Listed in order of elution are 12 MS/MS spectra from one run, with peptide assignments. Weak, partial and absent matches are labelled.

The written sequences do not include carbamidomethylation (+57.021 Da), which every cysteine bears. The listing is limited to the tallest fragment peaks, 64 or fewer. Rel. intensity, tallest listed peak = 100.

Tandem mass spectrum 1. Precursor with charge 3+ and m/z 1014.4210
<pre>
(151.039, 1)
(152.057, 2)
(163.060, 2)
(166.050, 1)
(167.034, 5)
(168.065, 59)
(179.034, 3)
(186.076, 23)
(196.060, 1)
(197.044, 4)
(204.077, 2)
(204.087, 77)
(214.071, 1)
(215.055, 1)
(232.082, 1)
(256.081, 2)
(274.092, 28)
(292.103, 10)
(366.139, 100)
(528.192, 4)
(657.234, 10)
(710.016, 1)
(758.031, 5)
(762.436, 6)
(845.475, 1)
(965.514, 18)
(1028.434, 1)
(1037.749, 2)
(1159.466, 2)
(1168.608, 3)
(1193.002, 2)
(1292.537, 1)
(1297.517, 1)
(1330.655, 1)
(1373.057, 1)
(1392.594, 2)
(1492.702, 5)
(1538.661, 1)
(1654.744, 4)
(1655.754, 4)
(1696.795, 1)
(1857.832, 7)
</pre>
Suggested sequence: no peptide assigned

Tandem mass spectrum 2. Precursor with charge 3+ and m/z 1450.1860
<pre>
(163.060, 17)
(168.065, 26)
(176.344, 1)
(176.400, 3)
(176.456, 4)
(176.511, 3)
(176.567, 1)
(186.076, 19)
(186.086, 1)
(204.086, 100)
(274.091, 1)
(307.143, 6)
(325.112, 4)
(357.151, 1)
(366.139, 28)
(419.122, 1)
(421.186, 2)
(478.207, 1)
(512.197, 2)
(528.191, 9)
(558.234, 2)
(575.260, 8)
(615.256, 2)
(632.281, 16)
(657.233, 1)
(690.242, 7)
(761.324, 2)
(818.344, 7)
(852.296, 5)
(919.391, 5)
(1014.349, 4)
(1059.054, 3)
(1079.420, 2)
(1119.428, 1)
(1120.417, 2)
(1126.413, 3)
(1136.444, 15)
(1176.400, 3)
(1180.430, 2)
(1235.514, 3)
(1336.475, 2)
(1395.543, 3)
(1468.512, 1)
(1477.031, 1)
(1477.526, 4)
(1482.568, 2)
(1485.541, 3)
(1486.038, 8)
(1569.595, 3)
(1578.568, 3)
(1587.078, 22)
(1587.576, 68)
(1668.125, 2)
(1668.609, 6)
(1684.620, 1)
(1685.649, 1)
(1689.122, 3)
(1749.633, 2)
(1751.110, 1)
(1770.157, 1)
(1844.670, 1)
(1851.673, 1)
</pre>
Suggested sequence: NANGSYTCEECDSSCVGCTGEGPGNCK plus an N-glycan near 1378 Da; its composition is open (90%)
Interpreted peaks: 204.09 HexNAc oxonium, 1587.58 Y1++ isotope, 366.14 HexHexNAc oxonium, 168.07 HexNAc-2H2O oxonium, 1587.08 Y1++, 186.08 HexNAc-H2O oxonium, 632.28 y(6), 1136.44 y(11), 528.19 Hex2HexNAc oxonium, 575.26 y(5), 1486.04 Y0++ isotope, 818.34 y(8), 307.14 y(2), 919.39 y(9), 1485.54 Y0++, 1126.41 b(10), 1235.51 y(12), 1569.60 y(15), 1395.54 y(13), 1079.42 y(10), 761.32 y(7), 421.19 y(3), 615.26 y(6)-NH3, 1482.57 y(14), 558.23 y(5)-NH3, 1844.67 y(17), 357.15 b(4), 478.21 y(4), 186.09 b(2), 419.12 internal CEE, 1684.62 y(16)

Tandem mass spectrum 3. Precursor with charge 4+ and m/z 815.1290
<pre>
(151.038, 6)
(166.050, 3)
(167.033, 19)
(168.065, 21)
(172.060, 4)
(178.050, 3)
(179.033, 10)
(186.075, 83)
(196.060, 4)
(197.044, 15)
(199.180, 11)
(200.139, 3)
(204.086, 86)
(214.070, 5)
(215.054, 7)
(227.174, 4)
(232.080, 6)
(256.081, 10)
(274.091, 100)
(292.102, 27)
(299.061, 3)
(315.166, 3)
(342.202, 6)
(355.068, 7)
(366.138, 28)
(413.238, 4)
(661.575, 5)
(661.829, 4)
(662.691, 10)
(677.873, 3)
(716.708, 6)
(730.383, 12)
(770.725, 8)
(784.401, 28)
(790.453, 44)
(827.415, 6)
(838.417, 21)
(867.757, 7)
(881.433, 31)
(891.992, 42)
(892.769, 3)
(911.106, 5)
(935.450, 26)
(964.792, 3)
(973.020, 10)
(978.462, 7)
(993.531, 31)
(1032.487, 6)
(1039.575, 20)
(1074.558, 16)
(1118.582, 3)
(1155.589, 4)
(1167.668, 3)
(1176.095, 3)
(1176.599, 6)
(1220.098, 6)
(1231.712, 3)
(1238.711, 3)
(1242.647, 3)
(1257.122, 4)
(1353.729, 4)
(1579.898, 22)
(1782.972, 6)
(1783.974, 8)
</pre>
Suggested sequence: no confident match

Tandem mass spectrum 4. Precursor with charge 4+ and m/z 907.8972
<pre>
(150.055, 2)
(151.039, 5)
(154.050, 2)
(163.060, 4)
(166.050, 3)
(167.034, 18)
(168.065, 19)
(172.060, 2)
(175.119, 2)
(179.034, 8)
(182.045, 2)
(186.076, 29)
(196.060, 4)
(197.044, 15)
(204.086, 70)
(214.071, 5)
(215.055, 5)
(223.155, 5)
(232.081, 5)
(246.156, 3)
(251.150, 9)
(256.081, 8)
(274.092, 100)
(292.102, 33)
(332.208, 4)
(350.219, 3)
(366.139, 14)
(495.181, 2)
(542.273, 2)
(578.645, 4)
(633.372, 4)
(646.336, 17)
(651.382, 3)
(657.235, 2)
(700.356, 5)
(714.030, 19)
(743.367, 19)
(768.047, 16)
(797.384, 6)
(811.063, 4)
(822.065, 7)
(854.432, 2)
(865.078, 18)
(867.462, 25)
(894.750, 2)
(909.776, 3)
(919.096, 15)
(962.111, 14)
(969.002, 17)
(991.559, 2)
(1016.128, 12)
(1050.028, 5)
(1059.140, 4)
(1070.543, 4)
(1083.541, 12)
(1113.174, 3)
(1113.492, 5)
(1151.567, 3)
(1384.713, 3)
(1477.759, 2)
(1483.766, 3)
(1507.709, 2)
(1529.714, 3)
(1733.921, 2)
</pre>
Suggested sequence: HLVTTVPKDPEAAEAR, carrying O-linked sugar of composition HexNAc2Hex2NeuAc4 (+1894.646 Da) at an undetermined site (90%)
Interpreted peaks: 274.09 NeuAc-H2O oxonium, 204.09 HexNAc oxonium, 292.10 NeuAc oxonium, 186.08 HexNAc-H2O oxonium, 867.46 Y0++, 743.37 y(7), 168.07 HexNAc-2H2O oxonium, 969.00 Y1++, 646.34 Y1+++, 366.14 HexHexNAc oxonium, 1083.54 y(10), 251.15 b(2), 223.16 a(2), 633.37 b(6)-H2O, 578.65 Y0+++, 332.21 b(3)-H2O, 651.38 b(6), 1483.77 y(14), 246.16 y(2), 1384.71 y(13), 350.22 b(3), 991.56 b(9), 1733.92 Y0, 175.12 y(1), 542.27 y(10)++, 657.24 HexHexNAcNeuAc oxonium

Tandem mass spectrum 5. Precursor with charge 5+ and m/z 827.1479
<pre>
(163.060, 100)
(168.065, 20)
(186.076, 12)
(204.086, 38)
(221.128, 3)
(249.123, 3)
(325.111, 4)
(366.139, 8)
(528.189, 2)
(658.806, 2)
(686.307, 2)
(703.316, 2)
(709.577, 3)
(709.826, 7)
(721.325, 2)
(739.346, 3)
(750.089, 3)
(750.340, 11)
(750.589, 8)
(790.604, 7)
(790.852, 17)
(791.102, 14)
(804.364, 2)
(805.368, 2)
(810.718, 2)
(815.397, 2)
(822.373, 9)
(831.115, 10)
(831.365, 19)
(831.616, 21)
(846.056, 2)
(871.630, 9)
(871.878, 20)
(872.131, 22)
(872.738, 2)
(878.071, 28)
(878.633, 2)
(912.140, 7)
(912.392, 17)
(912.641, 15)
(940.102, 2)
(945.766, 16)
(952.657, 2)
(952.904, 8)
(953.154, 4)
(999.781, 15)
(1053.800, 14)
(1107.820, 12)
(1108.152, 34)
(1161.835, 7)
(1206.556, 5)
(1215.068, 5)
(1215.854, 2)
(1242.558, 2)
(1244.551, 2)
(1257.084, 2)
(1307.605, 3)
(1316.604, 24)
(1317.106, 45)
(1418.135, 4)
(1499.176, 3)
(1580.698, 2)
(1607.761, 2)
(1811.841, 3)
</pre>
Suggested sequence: FTFTSHTPGEHQICLHSN[Glycan:HexNAc2Hex8]STK (90%)
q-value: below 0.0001
Interpreted peaks: 1317.11 Y1++ isotope, 204.09 HexNAc oxonium, 1108.15 Y5+++ isotope, 878.07 Y1+++, 1316.60 Y1++, 831.62 Y5++++ 2nd isotope, 168.07 HexNAc-2H2O oxonium, 831.37 Y5++++ isotope, 790.85 Y4++++ isotope, 945.77 Y2+++, 999.78 Y3+++, 791.10 Y4++++ 2nd isotope, 1053.80 Y4+++, 186.08 HexNAc-H2O oxonium, 1107.82 Y5+++, 750.34 Y3++++ isotope, 831.12 Y5++++, 822.37 b(7), 750.59 Y3++++ 2nd isotope, 366.14 HexHexNAc oxonium, 709.83 Y2++++ isotope, 790.60 Y4++++, 1215.07 Y0++, 1418.14 Y2++, 709.58 Y2++++, 750.09 Y3++++, 1499.18 Y3++, 1307.61 y(11)-NH3, 221.13 a(2), 249.12 b(2), 1607.76 y(14), 528.19 Hex2HexNAc oxonium, 721.33 b(6), 658.81 Y1++++, 1242.56 b(11), 804.36 b(7)-H2O, 703.32 b(6)-H2O

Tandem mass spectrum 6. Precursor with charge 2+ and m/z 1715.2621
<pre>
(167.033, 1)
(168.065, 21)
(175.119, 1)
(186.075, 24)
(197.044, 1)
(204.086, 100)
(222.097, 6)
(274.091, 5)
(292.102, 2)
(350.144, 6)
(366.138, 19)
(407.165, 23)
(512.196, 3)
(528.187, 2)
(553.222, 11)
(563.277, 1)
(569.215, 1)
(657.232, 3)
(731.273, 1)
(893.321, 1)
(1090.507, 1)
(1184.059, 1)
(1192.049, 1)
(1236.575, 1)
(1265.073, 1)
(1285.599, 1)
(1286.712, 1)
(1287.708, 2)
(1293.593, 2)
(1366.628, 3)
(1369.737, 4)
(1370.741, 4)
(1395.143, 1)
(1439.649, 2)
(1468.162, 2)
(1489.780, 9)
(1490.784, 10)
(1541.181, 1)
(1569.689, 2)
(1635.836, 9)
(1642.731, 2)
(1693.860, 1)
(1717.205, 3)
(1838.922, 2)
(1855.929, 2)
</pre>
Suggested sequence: not identified

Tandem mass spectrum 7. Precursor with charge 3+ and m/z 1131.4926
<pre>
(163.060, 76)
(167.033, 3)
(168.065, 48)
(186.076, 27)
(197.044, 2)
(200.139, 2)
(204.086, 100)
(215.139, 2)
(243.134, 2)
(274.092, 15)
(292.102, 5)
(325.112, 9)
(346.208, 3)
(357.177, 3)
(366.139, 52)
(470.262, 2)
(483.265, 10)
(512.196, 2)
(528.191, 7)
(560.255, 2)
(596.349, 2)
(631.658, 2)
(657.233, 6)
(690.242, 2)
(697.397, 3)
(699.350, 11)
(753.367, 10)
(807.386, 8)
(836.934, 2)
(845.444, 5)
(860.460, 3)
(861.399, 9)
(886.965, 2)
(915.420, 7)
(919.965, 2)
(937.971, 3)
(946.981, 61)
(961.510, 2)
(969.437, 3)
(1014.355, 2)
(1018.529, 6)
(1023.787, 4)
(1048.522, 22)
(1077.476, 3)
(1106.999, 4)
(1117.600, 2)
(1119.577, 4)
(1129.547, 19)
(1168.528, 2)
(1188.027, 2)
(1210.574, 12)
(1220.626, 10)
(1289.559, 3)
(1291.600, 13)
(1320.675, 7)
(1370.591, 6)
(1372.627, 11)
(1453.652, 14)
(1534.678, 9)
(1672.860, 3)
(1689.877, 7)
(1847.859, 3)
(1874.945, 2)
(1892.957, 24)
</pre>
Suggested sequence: LENITTGTYTIHAQK carrying about 1703 Da of N-glycan of unsettled composition (90%)
Interpreted peaks: 204.09 HexNAc oxonium, 946.98 Y1++, 366.14 HexHexNAc oxonium, 168.07 HexNAc-2H2O oxonium, 186.08 HexNAc-H2O oxonium, 1892.96 Y1, 1048.52 Y2++, 1129.55 Y3++, 1291.60 Y5++, 1210.57 Y4++, 699.35 b(13)-H2O++, 753.37 Y3+++, 1220.63 y(11), 483.27 y(4), 861.40 Y5+++, 807.39 Y4+++, 1689.88 Y0, 528.19 Hex2HexNAc oxonium, 1018.53 y(9), 845.44 Y0++, 1119.58 y(10), 357.18 b(3), 697.40 y(6), 860.46 y(7), 346.21 y(3), 470.26 b(4), 243.13 b(2), 596.35 y(5), 631.66 Y1+++, 961.51 y(8), 215.14 a(2)

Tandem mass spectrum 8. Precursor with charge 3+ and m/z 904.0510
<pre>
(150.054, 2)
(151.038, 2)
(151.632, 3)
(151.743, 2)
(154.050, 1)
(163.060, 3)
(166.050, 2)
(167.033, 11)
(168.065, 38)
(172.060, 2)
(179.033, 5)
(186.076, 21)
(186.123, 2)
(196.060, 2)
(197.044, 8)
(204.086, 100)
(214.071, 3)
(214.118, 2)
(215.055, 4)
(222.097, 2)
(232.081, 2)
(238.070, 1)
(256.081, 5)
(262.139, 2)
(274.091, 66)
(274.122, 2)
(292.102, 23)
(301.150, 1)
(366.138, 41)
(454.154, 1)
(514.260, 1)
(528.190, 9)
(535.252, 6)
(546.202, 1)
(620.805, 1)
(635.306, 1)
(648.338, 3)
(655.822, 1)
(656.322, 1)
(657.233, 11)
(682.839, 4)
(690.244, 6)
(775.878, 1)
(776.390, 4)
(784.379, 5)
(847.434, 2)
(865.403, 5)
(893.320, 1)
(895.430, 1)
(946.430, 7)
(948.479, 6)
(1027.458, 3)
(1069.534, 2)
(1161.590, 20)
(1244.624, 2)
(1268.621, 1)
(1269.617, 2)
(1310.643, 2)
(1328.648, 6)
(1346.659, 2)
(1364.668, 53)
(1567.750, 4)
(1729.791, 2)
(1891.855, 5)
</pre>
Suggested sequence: N[Glycan:HexNAc3Hex4NeuAc1]VTAQICIDK (90%)
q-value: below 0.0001
Interpreted peaks: 204.09 HexNAc oxonium, 274.09 NeuAc-H2O oxonium, 1364.67 Y1, 366.14 HexHexNAc oxonium, 168.07 HexNAc-2H2O oxonium, 292.10 NeuAc oxonium, 186.08 HexNAc-H2O oxonium, 1161.59 Y0, 657.23 HexHexNAcNeuAc oxonium, 528.19 Hex2HexNAc oxonium, 946.43 Y4++, 948.48 y(8), 535.25 y(4), 784.38 Y2++, 1891.86 Y4, 865.40 Y3++, 1567.75 Y2, 776.39 y(6), 682.84 Y1++, 648.34 y(5), 1027.46 Y5++, 1729.79 Y3, 214.12 b(2), 847.43 y(7), 186.12 a(2), 262.14 y(2), 274.12 internal IC, 301.15 internal TAQ, 514.26 b(5)

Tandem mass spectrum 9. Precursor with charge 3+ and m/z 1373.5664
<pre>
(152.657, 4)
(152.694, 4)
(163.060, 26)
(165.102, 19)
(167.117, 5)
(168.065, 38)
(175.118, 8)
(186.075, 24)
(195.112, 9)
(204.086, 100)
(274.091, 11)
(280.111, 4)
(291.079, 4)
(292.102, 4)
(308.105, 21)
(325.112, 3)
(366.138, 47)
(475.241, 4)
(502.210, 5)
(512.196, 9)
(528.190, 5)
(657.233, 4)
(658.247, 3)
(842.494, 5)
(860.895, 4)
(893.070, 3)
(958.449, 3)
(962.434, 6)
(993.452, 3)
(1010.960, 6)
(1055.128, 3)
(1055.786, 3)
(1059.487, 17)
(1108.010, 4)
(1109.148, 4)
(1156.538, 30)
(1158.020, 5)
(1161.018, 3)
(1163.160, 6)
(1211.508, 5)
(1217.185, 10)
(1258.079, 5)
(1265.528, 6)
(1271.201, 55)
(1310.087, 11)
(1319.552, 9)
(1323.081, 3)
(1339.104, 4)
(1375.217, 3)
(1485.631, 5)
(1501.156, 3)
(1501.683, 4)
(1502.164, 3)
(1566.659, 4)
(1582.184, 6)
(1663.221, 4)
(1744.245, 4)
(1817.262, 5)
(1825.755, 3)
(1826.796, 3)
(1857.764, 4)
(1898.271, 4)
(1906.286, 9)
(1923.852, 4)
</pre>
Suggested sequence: unknown

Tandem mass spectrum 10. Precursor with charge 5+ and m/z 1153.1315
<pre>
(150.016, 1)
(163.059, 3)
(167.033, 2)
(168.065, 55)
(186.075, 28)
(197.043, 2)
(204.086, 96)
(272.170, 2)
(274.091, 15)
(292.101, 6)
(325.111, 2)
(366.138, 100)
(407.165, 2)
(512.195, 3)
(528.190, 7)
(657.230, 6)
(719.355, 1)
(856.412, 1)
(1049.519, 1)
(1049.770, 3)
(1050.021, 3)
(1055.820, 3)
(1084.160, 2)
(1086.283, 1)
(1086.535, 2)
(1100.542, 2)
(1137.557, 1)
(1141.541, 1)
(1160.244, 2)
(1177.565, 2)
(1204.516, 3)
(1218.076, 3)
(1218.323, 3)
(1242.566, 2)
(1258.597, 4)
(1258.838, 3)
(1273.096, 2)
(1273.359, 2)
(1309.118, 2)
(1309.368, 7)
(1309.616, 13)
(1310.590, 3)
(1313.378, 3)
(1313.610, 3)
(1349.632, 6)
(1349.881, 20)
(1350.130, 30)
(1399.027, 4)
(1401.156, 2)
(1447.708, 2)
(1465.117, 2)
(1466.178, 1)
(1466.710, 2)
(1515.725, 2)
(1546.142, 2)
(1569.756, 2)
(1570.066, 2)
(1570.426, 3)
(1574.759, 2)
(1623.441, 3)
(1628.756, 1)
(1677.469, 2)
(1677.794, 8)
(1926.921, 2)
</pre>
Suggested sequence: unassigned

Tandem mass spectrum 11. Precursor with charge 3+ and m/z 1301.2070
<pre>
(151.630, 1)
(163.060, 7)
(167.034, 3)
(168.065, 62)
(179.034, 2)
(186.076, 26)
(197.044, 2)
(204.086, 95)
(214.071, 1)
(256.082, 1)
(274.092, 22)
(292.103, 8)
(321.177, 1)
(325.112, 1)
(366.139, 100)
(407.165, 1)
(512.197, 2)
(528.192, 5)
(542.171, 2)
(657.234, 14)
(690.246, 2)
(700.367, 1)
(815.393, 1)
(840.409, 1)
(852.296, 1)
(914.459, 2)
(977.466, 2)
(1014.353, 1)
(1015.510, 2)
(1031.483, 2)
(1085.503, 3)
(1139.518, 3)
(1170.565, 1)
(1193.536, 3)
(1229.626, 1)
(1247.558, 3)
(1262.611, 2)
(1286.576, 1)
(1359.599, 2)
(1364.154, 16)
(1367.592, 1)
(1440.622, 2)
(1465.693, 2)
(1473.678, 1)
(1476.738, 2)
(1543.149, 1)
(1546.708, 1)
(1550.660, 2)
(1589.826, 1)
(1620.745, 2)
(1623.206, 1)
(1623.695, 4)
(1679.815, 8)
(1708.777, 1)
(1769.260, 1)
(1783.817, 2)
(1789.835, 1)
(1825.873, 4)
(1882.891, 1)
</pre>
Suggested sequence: YAN[Glycan:HexNAc5Hex6Fuc1NeuAc1]ITVDYLYNK (90%)
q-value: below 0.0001
Interpreted peaks: 366.14 HexHexNAc oxonium, 204.09 HexNAc oxonium, 168.07 HexNAc-2H2O oxonium, 186.08 HexNAc-H2O oxonium, 274.09 NeuAc-H2O oxonium, 657.23 HexHexNAcNeuAc oxonium, 292.10 NeuAc oxonium, 1679.82 Y1, 528.19 Hex2HexNAc oxonium, 1825.87 Y1+Fuc, 1476.74 Y0, 1015.51 y(8), 512.20 HexHexNAcFuc oxonium, 914.46 y(7), 700.37 y(5), 815.39 y(6), 1882.89 Y2, 840.41 Y1++

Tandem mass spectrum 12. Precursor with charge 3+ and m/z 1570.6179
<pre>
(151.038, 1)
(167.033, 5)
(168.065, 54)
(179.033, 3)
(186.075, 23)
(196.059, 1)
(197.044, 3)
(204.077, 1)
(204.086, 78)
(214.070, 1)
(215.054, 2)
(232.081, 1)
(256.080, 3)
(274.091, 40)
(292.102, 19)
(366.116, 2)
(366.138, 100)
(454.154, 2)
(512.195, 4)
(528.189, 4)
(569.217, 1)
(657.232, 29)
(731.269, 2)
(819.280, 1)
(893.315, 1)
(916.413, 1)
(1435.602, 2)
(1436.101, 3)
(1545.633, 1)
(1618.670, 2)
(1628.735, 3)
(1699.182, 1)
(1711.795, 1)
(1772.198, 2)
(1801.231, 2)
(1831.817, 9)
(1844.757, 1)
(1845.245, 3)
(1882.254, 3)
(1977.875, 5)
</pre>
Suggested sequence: none found

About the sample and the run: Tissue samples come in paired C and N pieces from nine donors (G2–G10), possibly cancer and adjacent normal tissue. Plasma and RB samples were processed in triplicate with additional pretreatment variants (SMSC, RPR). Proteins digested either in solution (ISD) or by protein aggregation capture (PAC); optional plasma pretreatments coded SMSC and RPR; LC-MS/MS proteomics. Cleaved with trypsin. Spectra were acquired by HCD fragmentation.